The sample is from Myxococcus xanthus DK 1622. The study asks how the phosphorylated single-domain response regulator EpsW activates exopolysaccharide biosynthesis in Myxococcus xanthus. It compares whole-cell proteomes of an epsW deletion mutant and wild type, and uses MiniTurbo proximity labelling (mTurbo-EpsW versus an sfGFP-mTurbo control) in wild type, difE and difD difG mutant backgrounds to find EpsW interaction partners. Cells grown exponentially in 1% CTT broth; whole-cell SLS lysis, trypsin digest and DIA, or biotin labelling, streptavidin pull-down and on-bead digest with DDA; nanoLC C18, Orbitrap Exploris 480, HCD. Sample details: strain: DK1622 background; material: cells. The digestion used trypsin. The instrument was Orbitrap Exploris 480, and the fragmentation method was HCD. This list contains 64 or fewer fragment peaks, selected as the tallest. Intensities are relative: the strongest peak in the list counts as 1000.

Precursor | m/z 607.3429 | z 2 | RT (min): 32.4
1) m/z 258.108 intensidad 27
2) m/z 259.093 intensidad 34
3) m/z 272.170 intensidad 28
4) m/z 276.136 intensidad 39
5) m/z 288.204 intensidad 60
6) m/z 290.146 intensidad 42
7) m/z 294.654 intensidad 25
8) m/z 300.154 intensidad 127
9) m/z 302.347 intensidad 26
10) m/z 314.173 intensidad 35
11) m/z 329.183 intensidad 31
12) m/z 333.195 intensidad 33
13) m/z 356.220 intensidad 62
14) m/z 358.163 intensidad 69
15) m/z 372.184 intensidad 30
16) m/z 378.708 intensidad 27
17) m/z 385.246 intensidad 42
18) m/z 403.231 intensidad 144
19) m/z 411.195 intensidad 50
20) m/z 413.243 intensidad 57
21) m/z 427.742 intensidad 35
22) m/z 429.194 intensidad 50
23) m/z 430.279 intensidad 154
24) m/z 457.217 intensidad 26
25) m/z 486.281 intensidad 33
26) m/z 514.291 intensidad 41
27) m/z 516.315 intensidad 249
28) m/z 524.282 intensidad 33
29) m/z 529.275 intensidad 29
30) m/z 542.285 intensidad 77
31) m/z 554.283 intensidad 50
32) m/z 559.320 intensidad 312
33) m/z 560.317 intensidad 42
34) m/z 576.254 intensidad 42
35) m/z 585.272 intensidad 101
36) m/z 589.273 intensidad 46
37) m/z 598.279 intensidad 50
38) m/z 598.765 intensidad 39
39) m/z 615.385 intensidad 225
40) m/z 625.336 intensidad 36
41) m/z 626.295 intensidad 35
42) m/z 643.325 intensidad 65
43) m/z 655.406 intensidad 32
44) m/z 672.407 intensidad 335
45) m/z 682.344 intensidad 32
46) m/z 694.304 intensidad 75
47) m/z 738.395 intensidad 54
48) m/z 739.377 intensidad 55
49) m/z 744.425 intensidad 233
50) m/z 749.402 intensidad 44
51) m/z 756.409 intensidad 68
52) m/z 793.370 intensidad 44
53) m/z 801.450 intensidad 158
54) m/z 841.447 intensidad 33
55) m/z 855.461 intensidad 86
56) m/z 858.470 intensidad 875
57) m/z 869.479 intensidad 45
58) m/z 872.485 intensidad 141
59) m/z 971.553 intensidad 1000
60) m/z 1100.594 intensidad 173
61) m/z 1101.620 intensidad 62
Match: IELGEIEAALR
Confidence in the match: 99%
Modifications: none; Monoisotopic mass: 1212.6714 Da; Precursor mass error: -0.1 ppm; Intensity explained: 57%; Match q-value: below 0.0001; Species: Myxococcus xanthus; Measured neutral mass: 1212.671 Da; Order taken from the database: L10-R11
Fragment matches: 288.204 -> y2, 430.279 -> y4, 559.320 -> y5, 672.407 -> y6, 801.450 -> y7, 858.470 -> y8, 971.553 -> y9, 486.281 -> y9^2+, 1100.594 -> y10, 356.220 -> b3, 413.243 -> b4, 542.285 -> b5, 841.447 -> y8-17, 385.246 -> a4, 514.291 -> a5, 300.154 -> internal ELG, 314.173 -> internal IEA
Likely interfering peptide: VEELATGTFQEVILDR (3+), giving 290.146 -> y2, 358.163 -> b3, 403.231 -> y3, 516.315 -> y4, 615.385 -> y5, 744.425 -> y6, 872.485 -> y7